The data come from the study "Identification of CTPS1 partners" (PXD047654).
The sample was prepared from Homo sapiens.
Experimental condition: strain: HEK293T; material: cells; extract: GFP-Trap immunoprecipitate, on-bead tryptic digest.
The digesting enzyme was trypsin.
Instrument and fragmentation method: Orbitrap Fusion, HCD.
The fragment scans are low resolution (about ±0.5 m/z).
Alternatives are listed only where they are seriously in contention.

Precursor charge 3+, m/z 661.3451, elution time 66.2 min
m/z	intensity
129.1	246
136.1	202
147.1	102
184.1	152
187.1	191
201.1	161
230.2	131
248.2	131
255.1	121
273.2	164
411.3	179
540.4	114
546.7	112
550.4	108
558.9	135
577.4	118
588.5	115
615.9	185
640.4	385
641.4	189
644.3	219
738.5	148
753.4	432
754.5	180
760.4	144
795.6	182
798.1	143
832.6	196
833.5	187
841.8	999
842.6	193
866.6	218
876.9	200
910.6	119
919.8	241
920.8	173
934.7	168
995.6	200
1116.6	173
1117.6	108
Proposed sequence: GSGVSTRDVQELLTQYTK
Estimated probability: 99%
Precursor mass error: +0.9 ppm
Intensity explained: 66%
Protein: Signal recognition particle subunit SRP54 (SRP54, P61011)
Location: 409-426
Taxon: Homo sapiens
Measured neutral mass: 1981.013 Da
Annotation:
y1 +K	147.1
y2 +T	248.2
y3 +Y	411.3
y5 +TQ	640.4
y6 +L	753.4
y7 +L	866.6
y8 +E	995.6
y13(2+)	798.1
y14(2+) +S	841.8
y16(2+) +GV	919.8
b8	760.4
b11 +VQE	1116.6
b11(2+)	558.9
y1-H2O	129.1
y2-H2O	230.2
y12-H2O(2+)	738.5
y14-H2O(2+)	832.6
b3-H2O	184.1
a4	273.2
Imm-Y	136.1
y5+i	641.4
y6+i	754.5
b11+i	1117.6